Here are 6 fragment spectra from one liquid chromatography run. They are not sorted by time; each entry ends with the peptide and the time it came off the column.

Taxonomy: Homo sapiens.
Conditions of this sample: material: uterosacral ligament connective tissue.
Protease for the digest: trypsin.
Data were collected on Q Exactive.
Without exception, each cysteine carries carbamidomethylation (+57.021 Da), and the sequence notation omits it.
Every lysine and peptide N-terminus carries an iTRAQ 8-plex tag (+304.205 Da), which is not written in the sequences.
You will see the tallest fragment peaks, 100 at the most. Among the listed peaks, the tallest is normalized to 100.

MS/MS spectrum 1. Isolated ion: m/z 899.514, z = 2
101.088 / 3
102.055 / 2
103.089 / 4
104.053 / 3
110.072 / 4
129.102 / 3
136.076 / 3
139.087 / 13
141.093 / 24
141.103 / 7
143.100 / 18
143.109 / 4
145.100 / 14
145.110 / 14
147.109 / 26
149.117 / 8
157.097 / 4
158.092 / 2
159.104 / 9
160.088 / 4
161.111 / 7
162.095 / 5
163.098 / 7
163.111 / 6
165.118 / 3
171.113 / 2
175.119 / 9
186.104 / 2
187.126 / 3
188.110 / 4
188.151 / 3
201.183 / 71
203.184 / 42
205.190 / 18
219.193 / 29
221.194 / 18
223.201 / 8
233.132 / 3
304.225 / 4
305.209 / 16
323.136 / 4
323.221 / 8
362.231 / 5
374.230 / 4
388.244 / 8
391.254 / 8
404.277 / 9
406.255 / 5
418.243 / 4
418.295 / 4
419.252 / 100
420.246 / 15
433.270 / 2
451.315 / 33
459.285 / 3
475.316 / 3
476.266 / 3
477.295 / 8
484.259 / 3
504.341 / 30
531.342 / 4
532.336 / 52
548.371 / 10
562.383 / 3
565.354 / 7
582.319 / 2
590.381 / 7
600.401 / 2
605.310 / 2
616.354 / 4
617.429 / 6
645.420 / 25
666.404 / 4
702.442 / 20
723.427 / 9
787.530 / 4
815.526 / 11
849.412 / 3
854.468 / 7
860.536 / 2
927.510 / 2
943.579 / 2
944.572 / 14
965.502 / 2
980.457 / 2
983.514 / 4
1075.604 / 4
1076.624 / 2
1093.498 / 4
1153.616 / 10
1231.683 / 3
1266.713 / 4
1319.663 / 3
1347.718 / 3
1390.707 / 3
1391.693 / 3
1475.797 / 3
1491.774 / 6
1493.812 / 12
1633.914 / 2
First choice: NIIGLQ(deam)MGTNK
Confidence: 99%
Could also be: none close
Ion assignments: 451.315 [y(1)], 565.354 [y(2)], 666.404 [y(3)], 723.427 [y(4)], 854.468 [y(5)], 983.514 [y(6)], 1153.616 [y(8)], 1266.713 [y(9)], 419.252 [b(1)], 532.336 [b(2)], 645.420 [b(3)], 702.442 [b(4)], 815.526 [b(5)], 944.572 [b(6)], 1075.604 [b(7)], 1347.718 [b(10)], 965.502 [y(6)-H2O], 391.254 [a(1)], 504.341 [a(2)], 617.429 [a(3)], 787.530 [a(5)], 104.053 [imm. M], 305.209 [tag ion]
Eluted at 46.9 min

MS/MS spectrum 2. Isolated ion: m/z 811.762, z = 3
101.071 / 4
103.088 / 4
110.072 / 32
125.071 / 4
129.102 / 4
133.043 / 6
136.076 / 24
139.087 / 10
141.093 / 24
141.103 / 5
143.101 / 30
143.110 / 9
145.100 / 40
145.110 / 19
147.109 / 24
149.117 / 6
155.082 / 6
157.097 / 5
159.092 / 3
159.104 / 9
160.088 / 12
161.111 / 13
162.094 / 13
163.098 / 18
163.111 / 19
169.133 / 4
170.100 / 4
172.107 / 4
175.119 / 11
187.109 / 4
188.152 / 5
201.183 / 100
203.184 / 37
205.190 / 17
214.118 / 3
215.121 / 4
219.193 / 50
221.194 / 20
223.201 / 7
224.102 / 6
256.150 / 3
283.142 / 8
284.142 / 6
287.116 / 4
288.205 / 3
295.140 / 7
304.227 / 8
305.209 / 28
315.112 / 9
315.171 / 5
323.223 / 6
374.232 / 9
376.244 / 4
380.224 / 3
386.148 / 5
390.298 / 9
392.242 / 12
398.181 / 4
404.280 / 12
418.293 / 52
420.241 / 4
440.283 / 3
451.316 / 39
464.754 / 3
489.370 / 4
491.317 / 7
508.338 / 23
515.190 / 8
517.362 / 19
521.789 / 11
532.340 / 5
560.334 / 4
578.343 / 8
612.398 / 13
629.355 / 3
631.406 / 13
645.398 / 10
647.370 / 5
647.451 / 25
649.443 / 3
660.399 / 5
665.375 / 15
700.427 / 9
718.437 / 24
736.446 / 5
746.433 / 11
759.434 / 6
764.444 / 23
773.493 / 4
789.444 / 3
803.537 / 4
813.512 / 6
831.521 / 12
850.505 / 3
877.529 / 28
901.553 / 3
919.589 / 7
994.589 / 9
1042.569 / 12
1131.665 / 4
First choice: SVSSVLPGCAEPWNHGK
Confidence: 99%
Could also be: none close
Ion assignments: 451.316 [y(1)], 508.338 [y(2)], 645.398 [y(3)], 759.434 [y(4)], 380.224 [y(4)++], 1042.569 [y(6)], 521.789 [y(6)++], 392.242 [b(1)], 491.317 [b(2)], 578.343 [b(3)], 665.375 [b(4)], 764.444 [b(5)], 877.529 [b(6)], 464.754 [y(5)-NH3++], 560.334 [b(3)-H2O], 647.370 [b(4)-H2O], 746.433 [b(5)-H2O], 736.446 [a(5)], 315.112 [int. PGC], 386.148 [int. PGCA], 398.181 [int. PWN], 515.190 [int. PGCAE], 110.072 [imm. H], 133.043 [imm. C(cam)], 159.092 [imm. W]
Eluted at 45.9 min

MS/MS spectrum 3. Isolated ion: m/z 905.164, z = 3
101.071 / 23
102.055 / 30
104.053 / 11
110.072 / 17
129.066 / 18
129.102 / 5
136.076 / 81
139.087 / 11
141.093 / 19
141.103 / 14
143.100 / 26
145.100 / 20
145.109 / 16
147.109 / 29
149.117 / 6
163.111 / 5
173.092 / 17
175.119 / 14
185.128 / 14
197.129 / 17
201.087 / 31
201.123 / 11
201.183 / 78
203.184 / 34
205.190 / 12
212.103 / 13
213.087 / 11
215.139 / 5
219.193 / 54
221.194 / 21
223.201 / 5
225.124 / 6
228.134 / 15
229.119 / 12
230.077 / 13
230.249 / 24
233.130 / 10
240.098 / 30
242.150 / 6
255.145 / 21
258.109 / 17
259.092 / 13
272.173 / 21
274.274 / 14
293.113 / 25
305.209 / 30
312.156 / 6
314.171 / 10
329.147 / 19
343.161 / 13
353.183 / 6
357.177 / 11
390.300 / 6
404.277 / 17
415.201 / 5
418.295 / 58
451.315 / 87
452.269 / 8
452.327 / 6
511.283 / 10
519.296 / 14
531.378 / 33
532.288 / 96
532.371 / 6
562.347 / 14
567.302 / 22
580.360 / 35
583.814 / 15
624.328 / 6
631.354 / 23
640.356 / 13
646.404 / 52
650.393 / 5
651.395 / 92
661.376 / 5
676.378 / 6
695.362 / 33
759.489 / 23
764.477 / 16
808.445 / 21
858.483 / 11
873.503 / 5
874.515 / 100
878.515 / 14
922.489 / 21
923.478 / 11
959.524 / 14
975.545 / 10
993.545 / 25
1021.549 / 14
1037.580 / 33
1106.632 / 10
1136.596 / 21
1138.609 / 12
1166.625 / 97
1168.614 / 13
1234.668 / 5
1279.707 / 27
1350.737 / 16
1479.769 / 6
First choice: LLDLDYELAEQLDNIAEK
Confidence: 99%
Could also be: none close
Ion assignments: 451.315 [y(1)], 580.360 [y(2)], 651.395 [y(3)], 764.477 [y(4)], 878.515 [y(5)], 993.545 [y(6)], 1106.632 [y(7)], 418.295 [b(1)], 531.378 [b(2)], 646.404 [b(3)], 759.489 [b(4)], 874.515 [b(5)], 1037.580 [b(6)], 1166.625 [b(7)], 1279.707 [b(8)], 1350.737 [b(9)], 1479.769 [b(10)], 562.347 [y(2)-H2O], 975.545 [y(6)-H2O], 390.300 [a(1)], 314.171 [int. ELA], 343.161 [int. LDN], 357.177 [int. QLD], 101.071 [imm. Q], 102.055 [imm. E], 136.076 [imm. Y], 305.209 [tag ion]
Eluted at 102.2 min

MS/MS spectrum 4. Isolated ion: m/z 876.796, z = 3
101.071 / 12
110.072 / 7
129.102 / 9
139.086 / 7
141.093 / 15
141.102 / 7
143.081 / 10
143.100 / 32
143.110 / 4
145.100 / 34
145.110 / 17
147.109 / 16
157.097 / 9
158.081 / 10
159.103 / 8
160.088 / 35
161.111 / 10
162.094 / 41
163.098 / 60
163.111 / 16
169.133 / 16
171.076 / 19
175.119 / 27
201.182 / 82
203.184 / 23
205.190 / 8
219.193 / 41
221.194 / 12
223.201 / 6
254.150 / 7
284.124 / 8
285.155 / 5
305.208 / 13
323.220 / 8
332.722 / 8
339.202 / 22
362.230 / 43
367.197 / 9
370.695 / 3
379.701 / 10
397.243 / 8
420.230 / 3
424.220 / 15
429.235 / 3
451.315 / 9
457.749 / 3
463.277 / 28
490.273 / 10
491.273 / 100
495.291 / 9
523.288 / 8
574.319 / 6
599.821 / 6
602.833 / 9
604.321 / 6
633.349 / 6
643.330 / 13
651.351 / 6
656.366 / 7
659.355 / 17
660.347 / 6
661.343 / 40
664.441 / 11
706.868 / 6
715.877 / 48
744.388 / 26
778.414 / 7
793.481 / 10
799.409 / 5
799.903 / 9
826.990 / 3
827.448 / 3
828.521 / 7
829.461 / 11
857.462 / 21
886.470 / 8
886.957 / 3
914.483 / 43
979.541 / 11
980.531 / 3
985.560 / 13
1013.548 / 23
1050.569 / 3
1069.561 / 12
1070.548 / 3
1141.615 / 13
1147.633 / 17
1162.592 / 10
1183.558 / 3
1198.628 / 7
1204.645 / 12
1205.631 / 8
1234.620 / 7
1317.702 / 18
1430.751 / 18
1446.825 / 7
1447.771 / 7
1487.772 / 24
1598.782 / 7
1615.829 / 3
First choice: GEP(ox)GPVGVQGP(ox)P(ox)GPAGEEGKR
Confidence: 90%
Could also be: none close
Ion assignments: 175.119 [y(1)], 664.441 [y(3)], 332.722 [y(3)++], 793.481 [y(4)], 397.243 [y(4)++], 979.541 [y(6)], 490.273 [y(6)++], 1050.569 [y(7)], 1147.633 [y(8)], 574.319 [y(8)++], 1204.645 [y(9)], 602.833 [y(9)++], 1317.702 [y(10)], 659.355 [y(10)++], 1430.751 [y(11)], 715.877 [y(11)++], 1487.772 [y(12)], 744.388 [y(12)++], 1615.829 [y(13)], 886.470 [y(15)++], 1069.561 [y(19)++], 362.230 [b(1)], 491.273 [b(2)], 604.321 [b(3)], 661.343 [b(4)], 857.462 [b(6)], 914.483 [b(7)], 1013.548 [b(8)], 1141.615 [b(9)], 1198.628 [b(10)], 706.868 [y(11)-H2O++], 1598.782 [y(13)-NH3], 799.409 [y(13)-H2O++], 799.903 [y(13)-NH3++], 643.330 [b(4)-H2O], 463.277 [a(2)], 633.349 [a(4)], 985.560 [a(8)], 129.102 [int. VG-CO], 143.081 [int. P(ox)G-CO], 157.097 [int. VG], 171.076 [int. P(ox)G], 254.150 [int. GPV], 284.124 [int. GP(ox)P(ox)], 285.155 [int. GVQ], 367.197 [int. P(ox)GPV], 424.220 [int. P(ox)GPVG], 523.288 [int. P(ox)GPVGV], 101.071 [imm. Q]
Eluted at 24.2 min

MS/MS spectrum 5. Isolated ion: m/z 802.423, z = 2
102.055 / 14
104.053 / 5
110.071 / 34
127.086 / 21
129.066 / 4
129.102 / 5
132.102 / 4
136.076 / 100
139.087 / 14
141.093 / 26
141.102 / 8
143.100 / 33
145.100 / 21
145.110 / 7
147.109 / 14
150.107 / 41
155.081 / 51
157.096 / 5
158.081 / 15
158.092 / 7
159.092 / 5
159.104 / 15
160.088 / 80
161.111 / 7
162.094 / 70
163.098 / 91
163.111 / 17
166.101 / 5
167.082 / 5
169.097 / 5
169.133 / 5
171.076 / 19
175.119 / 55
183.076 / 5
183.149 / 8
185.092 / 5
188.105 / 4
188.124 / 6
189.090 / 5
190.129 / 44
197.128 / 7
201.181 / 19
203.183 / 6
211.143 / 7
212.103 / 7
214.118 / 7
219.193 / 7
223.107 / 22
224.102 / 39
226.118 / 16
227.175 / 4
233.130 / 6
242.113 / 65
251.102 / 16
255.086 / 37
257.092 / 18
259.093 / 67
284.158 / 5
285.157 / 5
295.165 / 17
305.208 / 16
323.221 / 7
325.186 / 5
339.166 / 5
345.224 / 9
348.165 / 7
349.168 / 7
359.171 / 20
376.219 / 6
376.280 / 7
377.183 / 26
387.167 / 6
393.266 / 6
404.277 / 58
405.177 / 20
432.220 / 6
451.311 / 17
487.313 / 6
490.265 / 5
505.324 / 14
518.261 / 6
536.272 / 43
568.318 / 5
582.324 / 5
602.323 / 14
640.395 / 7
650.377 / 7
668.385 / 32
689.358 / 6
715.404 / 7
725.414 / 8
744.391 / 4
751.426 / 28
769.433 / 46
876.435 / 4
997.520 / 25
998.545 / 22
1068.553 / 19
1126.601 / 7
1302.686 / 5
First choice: VTYTPMAPGSYL
Confidence: 99%
Could also be: none close
Ion assignments: 132.102 [y(1)], 295.165 [y(2)], 536.272 [y(5)], 404.277 [b(1)], 505.324 [b(2)], 668.385 [b(3)], 769.433 [b(4)], 997.520 [b(6)], 1068.553 [b(7)], 518.261 [y(5)-H2O], 487.313 [b(2)-H2O], 650.377 [b(3)-H2O], 751.426 [b(4)-H2O], 376.280 [a(1)], 640.395 [a(3)], 224.102 [int. PGS-H2O], 226.118 [int. APG], 242.113 [int. PGS], 405.177 [int. PGSY], 104.053 [imm. M], 136.076 [imm. Y], 305.208 [tag ion]
Eluted at 69.6 min

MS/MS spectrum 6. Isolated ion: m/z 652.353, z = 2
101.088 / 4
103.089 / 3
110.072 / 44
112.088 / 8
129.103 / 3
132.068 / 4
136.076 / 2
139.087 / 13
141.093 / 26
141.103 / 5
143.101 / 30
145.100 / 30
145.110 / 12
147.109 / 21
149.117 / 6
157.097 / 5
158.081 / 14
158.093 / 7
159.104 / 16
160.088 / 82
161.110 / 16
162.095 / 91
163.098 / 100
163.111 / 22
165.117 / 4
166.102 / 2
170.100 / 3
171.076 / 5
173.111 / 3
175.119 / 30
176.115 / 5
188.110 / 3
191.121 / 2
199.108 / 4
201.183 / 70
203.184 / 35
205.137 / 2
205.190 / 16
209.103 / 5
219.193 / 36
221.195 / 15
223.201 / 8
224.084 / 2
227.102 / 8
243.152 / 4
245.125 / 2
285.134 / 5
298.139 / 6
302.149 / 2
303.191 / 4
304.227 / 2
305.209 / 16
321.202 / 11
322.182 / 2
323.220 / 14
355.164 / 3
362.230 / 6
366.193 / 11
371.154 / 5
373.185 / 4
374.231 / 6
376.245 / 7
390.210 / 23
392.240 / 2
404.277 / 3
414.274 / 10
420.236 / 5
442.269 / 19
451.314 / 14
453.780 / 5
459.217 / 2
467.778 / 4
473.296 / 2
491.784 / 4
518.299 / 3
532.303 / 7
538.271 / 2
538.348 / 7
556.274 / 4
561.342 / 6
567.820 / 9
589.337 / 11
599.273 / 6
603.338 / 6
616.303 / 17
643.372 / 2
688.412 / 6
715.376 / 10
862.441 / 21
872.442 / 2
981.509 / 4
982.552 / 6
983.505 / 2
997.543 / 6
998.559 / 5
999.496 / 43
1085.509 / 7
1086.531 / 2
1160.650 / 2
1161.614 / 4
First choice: HFVPEAGSR
Confidence: 99%
Could also be: none close
Ion assignments: 175.119 [y(1)], 390.210 [y(4)], 616.303 [y(6)], 715.376 [y(7)], 862.441 [y(8)], 442.269 [b(1)], 589.337 [b(2)], 688.412 [b(3)], 158.093 [y(1)-NH3], 245.125 [y(2)-NH3], 302.149 [y(3)-NH3], 373.185 [y(4)-NH3], 599.273 [y(6)-NH3], 414.274 [a(1)], 561.342 [a(2)], 110.072 [imm. H], 112.088 [imm. R-NH3]
Eluted at 21.0 min